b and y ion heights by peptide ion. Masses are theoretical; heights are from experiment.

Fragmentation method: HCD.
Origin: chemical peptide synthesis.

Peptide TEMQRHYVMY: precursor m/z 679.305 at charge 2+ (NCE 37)
182.081	0.196 y1
231.098	0.275 b2
313.122	0.113 y2
392.182	0.444 b6^2
473.714	0.388 b7^2
523.248	0.107 b8^2
646.298	0.443 b5
783.357	1.000 b6
868.413	0.056 y6
946.420	0.250 b7
996.472	0.065 y7
1045.488	0.073 b8
1127.512	0.145 y8
1176.529	0.024 b9

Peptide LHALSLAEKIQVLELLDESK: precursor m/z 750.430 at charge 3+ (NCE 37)
147.113	0.106 y1
234.145	0.235 y2
251.150	1.000 b2
322.187	0.629 b3
363.187	0.127 y3
435.271	0.075 b4
478.214	0.242 y4
482.285	0.034 b9^2
522.303	0.083 b5
538.827	0.013 b10^2
591.298	0.179 y5
602.856	0.016 b11^2
635.388	0.070 b6
652.390	0.019 b12^2
704.383	0.183 y6
706.425	0.091 b7
707.911	0.023 y12^2
773.454	0.015 b14^2
807.951	0.013 y14^2
833.425	0.138 y7
835.467	0.127 b8
908.009	0.020 y16^2
946.509	0.203 y8
963.562	0.024 b9
964.551	0.033 y17^2
1000.070	0.027 y18^2
1045.578	0.111 y9
1173.636	0.112 y10
1286.720	0.070 y11
1414.815	0.027 y12
1416.857	0.011 b13
1543.858	0.022 y13
1614.895	0.021 y14

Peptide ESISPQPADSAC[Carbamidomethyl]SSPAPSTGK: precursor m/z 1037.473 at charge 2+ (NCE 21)
147.113	0.013 y1
204.134	0.055 y2
217.082	0.018 b2
305.182	0.049 y3
330.166	0.042 b3
392.214	0.020 y4
417.198	0.171 b4
489.267	0.450 y5
514.251	0.021 b5
560.304	0.017 y6
642.309	0.296 b6
657.357	0.256 y7
716.822	0.079 y15^2
739.362	0.007 b7
744.389	0.075 y8
780.852	0.012 y16^2
810.399	0.048 b8
829.378	1.000 y17^2
831.421	0.064 y9
872.894	0.502 y18^2
925.426	0.060 b9
929.436	0.071 y19^2
972.952	0.014 y20^2
991.451	0.078 y10
1012.458	0.020 b10
1062.488	0.043 y11
1083.495	0.027 b11
1149.521	0.087 y12
1243.526	0.015 b12
1264.547	0.061 y13
1330.558	0.017 b13
1335.584	0.015 y14
1417.590	0.043 b14
1432.637	0.390 y15
1560.696	0.010 y16
1585.680	0.061 b16
1657.749	0.084 y17
1744.781	0.009 y18
1769.765	0.005 b18

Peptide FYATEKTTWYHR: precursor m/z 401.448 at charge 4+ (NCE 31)
175.119	1.000 y1
238.124	0.080 y3^2
311.139	0.092 b2
312.178	0.592 y2
331.164	0.105 y4^2
431.551	0.109 y10^3
475.241	0.871 y3
496.259	0.498 y7^2
560.780	0.112 y8^2
611.304	0.450 y9^2
646.823	0.494 y10^2
661.320	0.435 y4
762.368	0.351 y5
863.416	0.610 y6
991.511	0.153 y7

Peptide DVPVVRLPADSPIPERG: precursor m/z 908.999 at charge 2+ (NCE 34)
215.103	0.018 b2
232.140	0.097 y2
312.155	0.062 b3
411.224	0.040 b4
458.236	0.107 y4
510.292	0.017 b5
519.764	0.009 y10^2
571.320	0.006 y5
654.357	0.022 y12^2
666.393	0.071 b6
668.373	0.054 y6
680.385	0.018 b13^2
703.891	0.016 y13^2
753.425	0.008 y14^2
755.405	0.964 y7
779.477	0.027 b7
793.433	0.059 b15^2
801.952	0.175 y15^2
851.486	1.000 y16^2
870.432	0.023 y8
871.483	0.035 b16^2
941.469	0.009 y9
947.567	0.180 b9
1038.521	0.221 y10
1062.594	0.504 b10
1149.626	0.036 b11
1151.605	0.083 y11
1359.763	0.047 b13

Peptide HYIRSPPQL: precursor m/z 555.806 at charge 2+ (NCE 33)
132.102	0.071 y1
301.130	0.582 b2
357.213	0.109 y3
377.703	0.243 b6^2
426.230	0.169 b7^2
454.266	0.183 y4
490.259	0.469 b8^2
570.315	0.094 b4
657.347	0.072 b5
697.399	0.232 y6
810.483	1.000 y7
973.547	0.955 y8
979.511	0.098 b8

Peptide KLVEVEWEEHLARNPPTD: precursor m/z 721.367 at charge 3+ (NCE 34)
134.045	0.042 y1
235.092	0.058 y2
242.186	0.198 b2
332.145	0.285 y3
341.255	0.149 b3
429.198	1.000 y4
470.297	0.059 b4
510.765	0.141 y9^2
543.241	0.065 y5
569.366	0.073 b5
571.790	0.009 b9^2
575.286	0.051 y10^2
639.807	0.024 y11^2
640.320	0.119 b10^2
696.862	0.016 b11^2
698.408	0.072 b6
699.342	0.182 y6
732.380	0.012 b12^2
732.847	0.114 y12^2
770.379	0.525 y7
797.368	0.065 y13^2
810.431	0.023 b13^2
846.902	0.068 y14^2
867.452	0.114 b14^2
883.463	0.369 y8
884.488	0.159 b7
911.424	0.101 y15^2
960.958	0.132 y16^2
1013.530	0.039 b8
1017.500	0.060 y17^2
1020.522	0.191 y9
1142.573	0.071 b9
1149.565	0.114 y10
1278.607	0.071 y11
1279.632	0.048 b10

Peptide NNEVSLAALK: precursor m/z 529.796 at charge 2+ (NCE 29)
147.113	0.124 y1
229.093	0.436 b2
260.197	0.139 y2
331.234	0.191 y3
358.136	0.335 b3
402.271	0.198 y4
457.204	0.016 b4
472.774	0.016 y9^2
515.355	0.119 y5
602.387	1.000 y6
701.456	0.768 y7
830.498	0.508 y8
944.541	0.039 y9

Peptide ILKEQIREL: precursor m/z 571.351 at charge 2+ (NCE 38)
132.102	0.101 y1
227.175	0.111 b2
417.246	0.092 y3
458.267	0.393 y7^2
514.809	0.093 y8^2
530.330	0.144 y4
658.388	0.433 y5
787.431	1.000 y6
915.526	0.903 y7
1028.610	0.206 y8

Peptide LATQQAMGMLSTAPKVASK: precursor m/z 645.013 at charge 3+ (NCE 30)
147.113	0.183 y1
185.128	0.734 b2
234.145	0.188 y2
286.176	0.131 b3
305.182	0.239 y3
315.203	0.088 y6^2
350.721	0.060 y7^2
401.245	0.039 y8^2
404.250	0.087 y4
414.235	0.088 b4
444.761	0.209 y9^2
501.303	0.194 y10^2
542.293	0.048 b5
566.823	0.102 y11^2
595.334	0.510 y12^2
629.398	0.739 y6
660.854	0.498 y13^2
696.373	0.722 y14^2
700.435	0.308 y7
760.402	0.775 y15^2
824.431	0.186 y16^2
874.955	0.371 y17^2
888.515	1.000 y9
910.474	0.215 y18^2
932.433	0.103 b9
1001.599	0.342 y10
1132.639	0.056 y11
1189.661	0.264 y12
1320.701	0.100 y13
1391.739	0.064 y14

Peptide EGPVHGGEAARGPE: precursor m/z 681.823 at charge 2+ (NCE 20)
245.113	0.047 y2
284.124	0.046 b3
302.135	0.092 y3
383.193	0.110 b4
458.236	0.089 y4
490.731	0.458 y10^2
520.251	0.497 b5
529.273	0.065 y5
531.260	0.130 b11^2
559.771	0.055 b12^2
577.273	0.086 b6
588.791	0.368 y12^2
600.310	0.106 y6
608.297	0.063 b13^2
617.302	1.000 y13^2
729.353	0.045 y7
763.337	0.068 b8
786.374	0.146 y8
834.374	0.041 b9
843.396	0.799 y9
905.411	0.038 b10
980.454	0.400 y10
1061.512	0.042 b11

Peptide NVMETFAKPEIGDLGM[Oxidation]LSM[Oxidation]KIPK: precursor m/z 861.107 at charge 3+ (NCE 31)
147.113	0.211 y1
214.119	0.956 b2
244.166	1.000 y2
345.159	0.307 b3
357.250	0.136 y3
518.780	0.080 y9^2
661.346	0.092 y12^2
719.412	0.190 y6
830.936	0.376 y15^2
894.984	0.204 y16^2
930.502	0.122 y17^2
1004.036	0.122 y18^2
1036.553	0.218 y9
1054.560	0.206 y19^2
1119.081	0.160 y20^2
1169.578	0.161 b21^2
1184.602	0.458 y21^2